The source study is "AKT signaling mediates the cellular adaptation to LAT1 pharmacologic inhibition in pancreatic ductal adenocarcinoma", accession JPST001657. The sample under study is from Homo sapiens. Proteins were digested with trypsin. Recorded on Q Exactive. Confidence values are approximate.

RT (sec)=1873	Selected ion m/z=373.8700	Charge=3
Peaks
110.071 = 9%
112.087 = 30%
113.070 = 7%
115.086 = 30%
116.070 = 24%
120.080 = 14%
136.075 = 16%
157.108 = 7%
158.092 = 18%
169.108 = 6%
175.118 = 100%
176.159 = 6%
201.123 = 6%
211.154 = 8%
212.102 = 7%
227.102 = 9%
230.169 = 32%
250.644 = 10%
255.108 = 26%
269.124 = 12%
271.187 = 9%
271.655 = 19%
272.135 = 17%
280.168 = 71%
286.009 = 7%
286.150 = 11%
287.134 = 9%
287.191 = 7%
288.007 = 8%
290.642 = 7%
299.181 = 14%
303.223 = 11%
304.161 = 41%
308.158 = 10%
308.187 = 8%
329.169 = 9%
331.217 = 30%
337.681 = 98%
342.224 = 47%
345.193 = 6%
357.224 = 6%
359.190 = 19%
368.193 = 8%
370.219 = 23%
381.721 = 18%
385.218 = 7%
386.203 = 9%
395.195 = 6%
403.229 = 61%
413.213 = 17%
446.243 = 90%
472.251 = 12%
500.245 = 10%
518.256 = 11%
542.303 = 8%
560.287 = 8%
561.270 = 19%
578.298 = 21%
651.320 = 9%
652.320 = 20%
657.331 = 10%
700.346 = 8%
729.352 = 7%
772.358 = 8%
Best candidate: [+229.1629]-TDDRVER, secure, 99%
PTMs: a TMT 6/10/11-plex tag on the N-terminus; Intensity explained: 62%; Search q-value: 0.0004; From protein: Microsomal glutathione S-transferase 1 (MGST1, P10620); Protein positions: 65-71; Protein's organism: Homo sapiens; Neutral mass: 1118.588 Da
Assignments:
- 175.118: y1
- 304.161: y2
- 403.229: y3
- 280.168: y4 2+
- 337.681: y5 2+
- 395.195: y6 2+
- 331.217: b1
- 446.243: b2
- 561.270: b3
- 359.190: b4 2+
- 157.108: y1-H2O
- 158.092: y1-NH3
- 286.150: y2-H2O
- 287.134: y2-NH3
- 385.218: y3-H2O
- 386.203: y3-NH3
- 542.303: y4-NH3
- 271.655: y4-NH3 2+
- 657.331: y5-NH3
- 329.169: y5-NH3 2+
- 772.358: y6-NH3
- 700.346: b4-NH3
- 303.223: a1
- 368.193: precursor-NH3 3+
- 272.135: DR internal
- 500.245: DRVE internal
- 112.087: Imm-R-NH3
- 230.169: whole tag